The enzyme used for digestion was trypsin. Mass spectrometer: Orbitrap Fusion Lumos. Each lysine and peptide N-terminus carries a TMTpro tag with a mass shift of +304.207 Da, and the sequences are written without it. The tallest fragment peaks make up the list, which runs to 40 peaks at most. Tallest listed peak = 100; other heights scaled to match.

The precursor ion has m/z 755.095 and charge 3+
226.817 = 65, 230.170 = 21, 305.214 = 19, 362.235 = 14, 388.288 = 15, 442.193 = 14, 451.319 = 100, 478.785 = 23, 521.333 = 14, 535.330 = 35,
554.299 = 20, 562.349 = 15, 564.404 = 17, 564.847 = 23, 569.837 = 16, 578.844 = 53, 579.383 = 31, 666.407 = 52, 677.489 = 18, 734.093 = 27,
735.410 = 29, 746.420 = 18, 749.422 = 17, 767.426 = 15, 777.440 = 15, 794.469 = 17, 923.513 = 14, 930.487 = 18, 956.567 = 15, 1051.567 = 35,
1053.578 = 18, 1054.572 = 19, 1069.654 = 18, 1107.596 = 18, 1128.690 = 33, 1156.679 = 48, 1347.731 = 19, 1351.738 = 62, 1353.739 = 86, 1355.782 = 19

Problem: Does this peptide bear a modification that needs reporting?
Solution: No, none to report.

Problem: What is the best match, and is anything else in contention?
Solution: PRPAVMLSPSEQSQK
Conf.: secure
Alternatives: none

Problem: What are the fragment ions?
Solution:
intact tag	305.214
int(PSEQ)	442.193
y1	451.319
b6^2	478.785
b7^2	535.330
y7^2	554.299
y2-NH3	562.349
b8-H2O^2	569.837
b8^2	578.844
y2	579.383
y3	666.407
b11^2	735.410
p-NH3^3	749.422
y4-NH3	777.440
y4	794.469
y5	923.513
b6	956.567
b7	1069.654
y7	1107.596
a8	1128.690
b8	1156.679

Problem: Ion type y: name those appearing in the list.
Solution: y1, y2, y3, y4, y5 and y7.

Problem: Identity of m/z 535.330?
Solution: The peak at m/z 535.330 comes from b7^2, that is, the first 7 residues (PRPAVML), charge 2+.

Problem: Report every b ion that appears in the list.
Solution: b6, b7, b8 and b11.

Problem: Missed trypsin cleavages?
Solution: None.